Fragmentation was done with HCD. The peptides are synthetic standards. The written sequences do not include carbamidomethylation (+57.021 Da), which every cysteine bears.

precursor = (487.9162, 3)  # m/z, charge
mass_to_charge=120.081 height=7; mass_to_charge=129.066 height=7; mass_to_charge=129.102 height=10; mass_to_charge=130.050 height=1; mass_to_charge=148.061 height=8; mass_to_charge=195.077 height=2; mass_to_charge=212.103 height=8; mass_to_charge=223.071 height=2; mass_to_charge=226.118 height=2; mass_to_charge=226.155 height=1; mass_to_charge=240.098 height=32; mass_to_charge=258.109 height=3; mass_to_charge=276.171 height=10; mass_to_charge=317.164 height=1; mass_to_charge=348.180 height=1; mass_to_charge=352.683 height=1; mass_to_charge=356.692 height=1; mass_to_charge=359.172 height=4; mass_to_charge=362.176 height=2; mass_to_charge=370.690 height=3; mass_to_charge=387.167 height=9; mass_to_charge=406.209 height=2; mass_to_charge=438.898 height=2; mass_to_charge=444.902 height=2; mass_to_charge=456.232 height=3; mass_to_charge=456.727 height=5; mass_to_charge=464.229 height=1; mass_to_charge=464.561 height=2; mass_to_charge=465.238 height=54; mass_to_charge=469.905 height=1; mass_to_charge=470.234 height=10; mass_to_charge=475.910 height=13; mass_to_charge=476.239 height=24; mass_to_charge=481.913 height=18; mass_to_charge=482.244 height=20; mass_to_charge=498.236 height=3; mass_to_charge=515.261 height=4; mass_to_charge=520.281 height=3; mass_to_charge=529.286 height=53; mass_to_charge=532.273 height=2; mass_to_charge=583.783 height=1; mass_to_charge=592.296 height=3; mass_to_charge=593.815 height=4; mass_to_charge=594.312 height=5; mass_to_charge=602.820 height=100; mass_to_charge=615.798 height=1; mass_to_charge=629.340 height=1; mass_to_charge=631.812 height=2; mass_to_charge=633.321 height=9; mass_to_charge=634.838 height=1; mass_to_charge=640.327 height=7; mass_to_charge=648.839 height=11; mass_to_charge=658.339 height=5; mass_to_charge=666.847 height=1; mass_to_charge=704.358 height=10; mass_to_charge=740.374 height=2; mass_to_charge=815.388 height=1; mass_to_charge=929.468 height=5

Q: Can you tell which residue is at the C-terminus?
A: E, that is, glutamate.

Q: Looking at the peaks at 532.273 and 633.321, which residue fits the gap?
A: The spacing comes out at 101.048. That corresponds to threonine (T), residue mass 101.048.

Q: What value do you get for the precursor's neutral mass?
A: 1460.727 Da, found by subtracting 1.00728 from the m/z and multiplying the difference by 3.

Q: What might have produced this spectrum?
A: EQFKPQATRDLE (0.99)

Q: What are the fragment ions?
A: Imm-F = 120.081, y1-18 = 130.050, y1 = 148.061, int. PQ = 226.118, int. KP = 226.155, b2-18 = 240.098, b2 = 258.109, int. FK = 276.171, y5^2 = 317.164, y6^2 = 352.683, b6-18^2 = 370.690, b3-18 = 387.167, b7-18^2 = 406.209, y11^3 = 444.902, y8-18^2 = 456.232, y8^2 = 465.238, parent-18^3 = 481.913, parent-17^3 = 482.244, b4-18 = 515.261, y9-18^2 = 520.281, y9^2 = 529.286, y4 = 532.273, b10-18^2 = 592.296, y10-18^2 = 593.815, y10-17^2 = 594.312, y10^2 = 602.820, y5 = 633.321, b11-18^2 = 648.839, y11-17^2 = 658.339, y11^2 = 666.847, y6 = 704.358, b6-18 = 740.374, y7-17 = 815.388, y8 = 929.468